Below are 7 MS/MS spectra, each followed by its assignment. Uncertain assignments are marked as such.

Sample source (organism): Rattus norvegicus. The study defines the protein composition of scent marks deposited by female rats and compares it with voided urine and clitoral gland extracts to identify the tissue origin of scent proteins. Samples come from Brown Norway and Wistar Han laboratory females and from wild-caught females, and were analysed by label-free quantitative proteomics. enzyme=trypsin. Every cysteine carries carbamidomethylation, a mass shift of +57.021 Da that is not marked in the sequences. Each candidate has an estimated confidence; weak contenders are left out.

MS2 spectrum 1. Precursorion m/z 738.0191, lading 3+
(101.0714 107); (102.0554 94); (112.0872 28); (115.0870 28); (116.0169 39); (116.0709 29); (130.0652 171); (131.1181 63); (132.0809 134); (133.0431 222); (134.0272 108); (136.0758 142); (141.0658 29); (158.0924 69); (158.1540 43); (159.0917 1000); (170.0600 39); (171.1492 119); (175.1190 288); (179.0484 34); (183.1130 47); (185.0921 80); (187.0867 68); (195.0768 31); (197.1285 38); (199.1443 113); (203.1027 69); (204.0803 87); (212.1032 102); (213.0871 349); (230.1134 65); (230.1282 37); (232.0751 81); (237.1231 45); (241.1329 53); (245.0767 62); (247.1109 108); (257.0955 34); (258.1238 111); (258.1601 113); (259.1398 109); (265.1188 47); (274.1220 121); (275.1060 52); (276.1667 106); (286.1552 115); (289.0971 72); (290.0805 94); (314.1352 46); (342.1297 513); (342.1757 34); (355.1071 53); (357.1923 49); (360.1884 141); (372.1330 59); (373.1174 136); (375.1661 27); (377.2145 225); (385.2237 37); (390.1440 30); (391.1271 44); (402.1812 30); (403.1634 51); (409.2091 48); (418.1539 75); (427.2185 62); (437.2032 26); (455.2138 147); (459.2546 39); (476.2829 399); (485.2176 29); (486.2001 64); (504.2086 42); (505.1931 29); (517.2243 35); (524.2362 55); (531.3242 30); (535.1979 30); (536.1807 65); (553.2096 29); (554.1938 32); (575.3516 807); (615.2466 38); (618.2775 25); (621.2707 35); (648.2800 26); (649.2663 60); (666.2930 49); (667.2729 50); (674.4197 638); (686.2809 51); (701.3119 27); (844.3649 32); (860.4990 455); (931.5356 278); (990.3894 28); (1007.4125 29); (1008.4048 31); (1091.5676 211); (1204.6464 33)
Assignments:
ion	m/z
y1 +R	175.1190
y2 +T	276.1667
y3 +T	377.2145
y4 +V	476.2829
y5 +V	575.3516
y6 +V	674.4197
y7 +W	860.4990
y8 +A	931.5356
y9 +C	1091.5676
y10 +I	1204.6464
b2 +IC	274.1220
b3 +Q[Deamidated]	403.1634
b4 +T	504.2086
b5 +Y	667.2729
b8 +PDE	1008.4048
y1-NH3	158.0924
y2-NH3	259.1398
y3-NH3	360.1884
y4-NH3	459.2546
b4-H2O	486.2001
b5-H2O	649.2663
b8-H2O	990.3894
a3	375.1661
VV-CO internal	171.1492
PD-CO internal	185.0921
VV internal	199.1443
TT internal	203.1027
CA-CO internal	204.0803
PD internal	213.0871
AW-CO internal	230.1282
CA internal	232.0751
TY-CO internal	237.1231
DE internal	245.0767
AW internal	258.1238
WV-CO internal	258.1601
TY internal	265.1188
WV internal	286.1552
CQ[Deamidated] internal	290.0805
PDE internal	342.1297
AWV internal	357.1923
CQ[Deamidated]T-H2O internal	373.1174
WVV internal	385.2237
CQ[Deamidated]T internal	391.1271
CAW internal	418.1539
PDEI internal	455.2138
YPDE internal	505.1931
CAWV internal	517.2243
CQ[Deamidated]TY internal	554.1938
PDEIC internal	615.2466
PDEICA internal	686.2809
imm(E)	102.0554
imm(R-NH3)	112.0872
imm(C(cam))	133.0431
imm(Y)	136.0758
imm(W)	159.0917
ID: ICQ[Deamidated]TYPDEICAWVVVTTR (confidence 0.80); alternatively ICQTYPDEICAWVVVTTR as its M+1 isotope (confidence 0.10)

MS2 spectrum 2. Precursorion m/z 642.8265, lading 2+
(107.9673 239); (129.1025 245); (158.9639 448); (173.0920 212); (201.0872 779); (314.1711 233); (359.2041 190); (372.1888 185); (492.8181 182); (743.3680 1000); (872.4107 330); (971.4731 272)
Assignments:
ion	m/z
y3 +SPR	359.2041
y7	743.3680
y7++	372.1888
y8 +E	872.4107
y9 +V	971.4731
b2 +EA	201.0872
b3 +L	314.1711
a2	173.0920
ID: EALVEPASESPR (confidence 0.90)

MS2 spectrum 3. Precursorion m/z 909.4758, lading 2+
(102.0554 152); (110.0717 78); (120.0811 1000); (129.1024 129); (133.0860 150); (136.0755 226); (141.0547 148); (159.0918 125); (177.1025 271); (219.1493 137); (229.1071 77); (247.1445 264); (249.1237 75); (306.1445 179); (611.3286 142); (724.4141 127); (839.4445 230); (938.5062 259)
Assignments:
ion	m/z
b2 +VF	247.1445
b5 +VQH	611.3286
b6 +I	724.4141
b7 +D	839.4445
b8 +V	938.5062
y1-H2O	102.0554
y2-H2O	249.1237
y3-H2O	306.1445
a2	219.1493
imm(H)	110.0717
imm(F)	120.0811
ID: VFVQHIDVLENSLGFT (confidence 0.90)

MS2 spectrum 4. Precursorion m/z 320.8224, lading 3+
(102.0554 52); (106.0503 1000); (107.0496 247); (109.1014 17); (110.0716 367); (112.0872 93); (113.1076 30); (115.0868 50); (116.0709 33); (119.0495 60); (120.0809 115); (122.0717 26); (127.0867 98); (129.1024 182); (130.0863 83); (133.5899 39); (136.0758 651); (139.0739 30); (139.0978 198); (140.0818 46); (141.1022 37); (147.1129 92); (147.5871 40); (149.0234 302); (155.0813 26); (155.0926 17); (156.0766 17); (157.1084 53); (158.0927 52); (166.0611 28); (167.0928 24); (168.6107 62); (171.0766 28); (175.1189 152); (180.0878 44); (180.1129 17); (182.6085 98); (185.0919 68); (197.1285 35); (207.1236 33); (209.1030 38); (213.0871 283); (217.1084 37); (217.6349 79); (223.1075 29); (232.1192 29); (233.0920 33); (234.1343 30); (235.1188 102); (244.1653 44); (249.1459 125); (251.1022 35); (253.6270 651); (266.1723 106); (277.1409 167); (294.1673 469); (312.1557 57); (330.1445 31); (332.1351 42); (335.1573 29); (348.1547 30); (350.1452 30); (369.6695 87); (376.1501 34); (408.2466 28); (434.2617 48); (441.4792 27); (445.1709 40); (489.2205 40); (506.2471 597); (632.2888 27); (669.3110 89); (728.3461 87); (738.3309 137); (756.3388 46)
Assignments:
ion	m/z
y1 +S	106.0503
b2 +RH	294.1673
b2++	147.5871
b4 +PD	506.2471
b4++	253.6270
b5 +Y	669.3110
b5++	335.1573
b6 +S	756.3388
b2-NH3	277.1409
b2-NH3++	139.0739
b4-NH3	489.2205
b6-H2O	738.3309
b6-H2O++	369.6695
a2	266.1723
a6	728.3461
PD-CO internal	185.0919
HP-CO internal	207.1236
PD internal	213.0871
YS-CO internal	223.1075
YS-H2O internal	233.0920
HP internal	235.1188
YS internal	251.1022
HPD internal	350.1452
PDY internal	376.1501
imm(H)	110.0716
imm(R-NH3)	112.0872
imm(Y)	136.0758
ID: RHPDYSVS (confidence 0.95)

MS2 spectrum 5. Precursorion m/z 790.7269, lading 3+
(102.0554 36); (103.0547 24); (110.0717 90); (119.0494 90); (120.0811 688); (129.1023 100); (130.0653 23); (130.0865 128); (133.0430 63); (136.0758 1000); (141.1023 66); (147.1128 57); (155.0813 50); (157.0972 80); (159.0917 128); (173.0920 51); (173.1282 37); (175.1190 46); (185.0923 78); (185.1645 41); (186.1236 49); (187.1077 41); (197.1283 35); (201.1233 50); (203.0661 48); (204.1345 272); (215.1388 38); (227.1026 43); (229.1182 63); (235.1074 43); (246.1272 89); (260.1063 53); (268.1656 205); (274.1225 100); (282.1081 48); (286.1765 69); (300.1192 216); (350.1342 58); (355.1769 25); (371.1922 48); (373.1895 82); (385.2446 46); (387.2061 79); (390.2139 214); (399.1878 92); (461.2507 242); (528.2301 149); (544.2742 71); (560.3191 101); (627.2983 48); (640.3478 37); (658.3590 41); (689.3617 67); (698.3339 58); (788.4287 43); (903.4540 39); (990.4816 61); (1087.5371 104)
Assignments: nothing assigned
ID: no peptide assigned

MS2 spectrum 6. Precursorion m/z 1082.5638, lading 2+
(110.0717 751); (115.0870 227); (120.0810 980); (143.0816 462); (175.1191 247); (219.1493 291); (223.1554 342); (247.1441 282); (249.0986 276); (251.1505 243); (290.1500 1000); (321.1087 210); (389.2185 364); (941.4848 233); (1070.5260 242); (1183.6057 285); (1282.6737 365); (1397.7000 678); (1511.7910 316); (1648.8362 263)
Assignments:
ion	m/z
y1 +R	175.1191
y8	941.4848
y9 +E	1070.5260
y10 +L	1183.6057
y11 +V	1282.6737
y12 +D	1397.7000
b1 +[Carbamyl]-V	143.0816
b2 +F	290.1500
b3 +V	389.2185
a1	115.0870
FV-CO internal	219.1493
HI-CO internal	223.1554
FV internal	247.1441
HI internal	251.1505
imm(H)	110.0717
imm(F)	120.0810
ID: [Carbamyl]-VFVQHIDVLENSLGFTFR (confidence 0.90)

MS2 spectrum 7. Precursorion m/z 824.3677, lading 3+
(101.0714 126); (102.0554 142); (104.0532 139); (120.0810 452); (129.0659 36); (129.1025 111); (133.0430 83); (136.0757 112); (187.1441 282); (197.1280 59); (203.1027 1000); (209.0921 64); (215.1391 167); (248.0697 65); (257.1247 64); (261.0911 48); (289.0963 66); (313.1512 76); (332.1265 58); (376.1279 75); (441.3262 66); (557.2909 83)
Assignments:
ion	m/z
y2 +PS	203.1027
b2 +TL	215.1391
b5 +ENV	557.2909
y3-H2O	313.1512
b2-H2O	197.1280
a2	187.1441
SC internal	248.0697
QQ internal	257.1247
ME internal	261.0911
CQ internal	289.0963
MEA internal	332.1265
SCQ internal	376.1279
imm(Q)	101.0714
imm(E)	102.0554
imm(M)	104.0532
imm(F)	120.0810
imm(C(cam))	133.0430
ID: TLENVGVMMEAIFNSESCQQPS (confidence 0.60)